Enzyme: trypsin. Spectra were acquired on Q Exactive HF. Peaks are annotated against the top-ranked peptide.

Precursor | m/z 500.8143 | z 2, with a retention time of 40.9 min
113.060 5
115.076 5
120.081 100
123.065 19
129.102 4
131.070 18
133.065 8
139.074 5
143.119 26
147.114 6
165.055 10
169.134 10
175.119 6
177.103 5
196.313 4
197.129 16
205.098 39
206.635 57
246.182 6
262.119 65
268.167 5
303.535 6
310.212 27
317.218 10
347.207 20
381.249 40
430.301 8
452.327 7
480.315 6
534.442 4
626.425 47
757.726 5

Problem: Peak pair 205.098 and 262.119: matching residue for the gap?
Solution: Measured gap 57.021 versus residue mass 57.021: a match to glycine (G).

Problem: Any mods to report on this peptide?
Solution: No.

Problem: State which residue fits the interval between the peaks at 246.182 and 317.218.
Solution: The difference is 71.036, which corresponds to alanine (A), residue mass 71.037.

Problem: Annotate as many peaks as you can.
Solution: 120.081 imm(F); 129.102 y1-H2O; 147.114 y1; 169.134 int(PV-CO); 177.103 a2; 197.129 int(PV); 205.098 b2; 246.182 y2; 262.119 b3; 268.167 int(GIP); 310.212 int(IPV); 317.218 y3; 381.249 int(PVLA); 430.301 y4; 626.425 y6

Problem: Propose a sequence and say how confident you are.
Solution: FGGIPVLAVK (99%)

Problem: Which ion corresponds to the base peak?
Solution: The peak at m/z 120.081 belongs to imm(F), i.e. the immonium ion of phenylalanine.

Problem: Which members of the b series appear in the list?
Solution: b2 and b3.